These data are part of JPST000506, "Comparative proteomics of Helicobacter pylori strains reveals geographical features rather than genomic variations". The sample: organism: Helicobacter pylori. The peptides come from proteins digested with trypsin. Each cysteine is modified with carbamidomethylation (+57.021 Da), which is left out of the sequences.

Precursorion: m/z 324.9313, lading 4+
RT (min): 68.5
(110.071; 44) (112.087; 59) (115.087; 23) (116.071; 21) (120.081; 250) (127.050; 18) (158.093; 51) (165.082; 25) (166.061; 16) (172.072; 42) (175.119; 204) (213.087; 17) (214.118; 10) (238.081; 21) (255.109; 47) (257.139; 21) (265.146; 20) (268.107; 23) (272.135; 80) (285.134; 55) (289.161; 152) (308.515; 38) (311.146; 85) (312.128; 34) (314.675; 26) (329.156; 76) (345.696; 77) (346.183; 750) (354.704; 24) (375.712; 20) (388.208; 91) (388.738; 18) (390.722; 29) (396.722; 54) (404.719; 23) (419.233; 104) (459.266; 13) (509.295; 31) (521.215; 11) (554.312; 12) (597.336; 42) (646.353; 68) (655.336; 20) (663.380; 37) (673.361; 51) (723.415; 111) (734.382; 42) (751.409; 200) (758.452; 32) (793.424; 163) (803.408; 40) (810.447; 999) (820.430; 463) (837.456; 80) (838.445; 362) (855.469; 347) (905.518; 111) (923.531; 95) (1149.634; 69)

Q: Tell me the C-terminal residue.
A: It is arginine (R).

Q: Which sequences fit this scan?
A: FHRRPGSIGNR [0.99]

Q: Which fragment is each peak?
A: 110.071 -> immonium H, 112.087 -> immonium R-NH3, 120.081 -> immonium F, 158.093 -> y1-NH3, 165.082 -> y3-NH3++, 172.072 -> internal GN, 175.119 -> y1, 257.139 -> a2, 272.135 -> y2-NH3, 285.134 -> b2, 289.161 -> y2, 329.156 -> y3-NH3, 346.183 -> y3, 459.266 -> y4, 597.336 -> b4, 723.415 -> a6, 734.382 -> b6-NH3, 751.409 -> b6, 810.447 -> a7, 820.430 -> b7-H2O, 838.445 -> b7, 1149.634 -> y10